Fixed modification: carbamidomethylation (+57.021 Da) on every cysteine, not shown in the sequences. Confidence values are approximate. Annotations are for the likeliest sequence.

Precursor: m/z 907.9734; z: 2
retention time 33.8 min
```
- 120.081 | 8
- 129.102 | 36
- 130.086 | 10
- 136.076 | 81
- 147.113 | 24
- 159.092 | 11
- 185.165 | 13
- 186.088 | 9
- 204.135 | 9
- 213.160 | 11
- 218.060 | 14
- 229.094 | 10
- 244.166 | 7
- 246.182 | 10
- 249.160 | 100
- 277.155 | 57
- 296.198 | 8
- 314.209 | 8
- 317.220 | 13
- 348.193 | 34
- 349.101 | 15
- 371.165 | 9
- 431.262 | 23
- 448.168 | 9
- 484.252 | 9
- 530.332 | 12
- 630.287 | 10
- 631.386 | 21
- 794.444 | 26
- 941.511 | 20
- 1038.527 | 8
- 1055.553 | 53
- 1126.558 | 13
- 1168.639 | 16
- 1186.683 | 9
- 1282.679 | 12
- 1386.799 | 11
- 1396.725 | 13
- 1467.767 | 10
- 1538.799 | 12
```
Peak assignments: 147.113 = y1 +K | 246.182 = y2 +V | 317.220 = y3 +A | 431.262 = y4 +N | 530.332 = y5 +V | 794.444 = y7 +YT | 941.511 = y8 +F | 1055.553 = y9 +N | 1168.639 = y10 +I | 1282.679 = y11 +N | 1396.725 = y12 +N | 1467.767 = y13 +A | 1538.799 = y14 +A | 277.155 = b2 +YI | 348.193 = b3 +A | 129.102 = y1-H2O | 130.086 = y1-NH3 | 1038.527 = y9-NH3 | 630.287 = b6-NH3 | 249.160 = a2 | 186.088 = int(AN) | 229.094 = int(NN) | 371.165 = int(AANN) | 120.081 = imm. F | 136.076 = imm. Y
First choice: YIAANNINFYTVNAVK 99%
Molecular formula: C84H127N21O24; Calculated monoisotopic mass: 1813.9363 Da; Precursor error: -2.2 ppm; Matched intensity: 79%; Bond coverage: 13 of 15; Measured neutral mass: 1813.932 Da; Residues the ladder does not order: Y1-I2, Y10-T11

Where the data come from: Protein cleavage by trypsin. Mass spectrometer Q Exactive HF, fragmentation HCD.